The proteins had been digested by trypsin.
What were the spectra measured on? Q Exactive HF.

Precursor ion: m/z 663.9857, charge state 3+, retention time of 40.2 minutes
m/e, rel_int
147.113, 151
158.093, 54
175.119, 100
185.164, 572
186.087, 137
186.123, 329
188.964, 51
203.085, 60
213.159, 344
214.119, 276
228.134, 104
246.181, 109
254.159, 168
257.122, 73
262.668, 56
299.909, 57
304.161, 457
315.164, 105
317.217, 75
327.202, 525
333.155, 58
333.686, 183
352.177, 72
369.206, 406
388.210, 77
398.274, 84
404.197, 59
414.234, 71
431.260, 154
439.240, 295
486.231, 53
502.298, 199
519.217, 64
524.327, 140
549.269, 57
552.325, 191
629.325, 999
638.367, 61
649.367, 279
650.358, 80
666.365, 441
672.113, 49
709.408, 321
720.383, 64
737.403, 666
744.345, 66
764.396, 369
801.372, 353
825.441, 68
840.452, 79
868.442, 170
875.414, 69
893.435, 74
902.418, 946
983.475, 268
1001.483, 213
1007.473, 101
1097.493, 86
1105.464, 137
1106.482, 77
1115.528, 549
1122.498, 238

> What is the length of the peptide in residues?
Length: 18 residues.

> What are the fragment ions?
y(1): 147.113
y(2): 246.181
b(2): 254.159
int(ANA): 257.122
y(3): 317.217
int(FAN): 333.155
b(6)^2: 333.686
b(7)^2: 369.206
y(4)-NH3: 414.234
y(4): 431.260
b(4): 439.240
y(5): 502.298
a(5): 524.327
b(10)^2: 549.269
b(5): 552.325
a(6): 638.367
y(6): 649.367
b(6): 666.365
a(7): 709.408
b(7)-NH3: 720.383
b(7): 737.403
y(7): 764.396
a(8): 840.452
b(8): 868.442
y(8)-H2O: 875.414
y(8): 893.435
b(9): 983.475
y(9): 1007.473
y(10)-NH3: 1105.464
y(10): 1122.498

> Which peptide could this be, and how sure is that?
{"RPGQINAMDNEDFANAVK": "99%"}
Likely interfering peptide: IVNVTGDPIDER, charge 2, m/z 664.35; its peaks: y(1) 175.119, b(2) 213.159, y(2) 304.161, b(3) 327.202, y(5) 629.325, y(7) 801.372, y(8) 902.418, y(9) 1001.483, y(10) 1115.528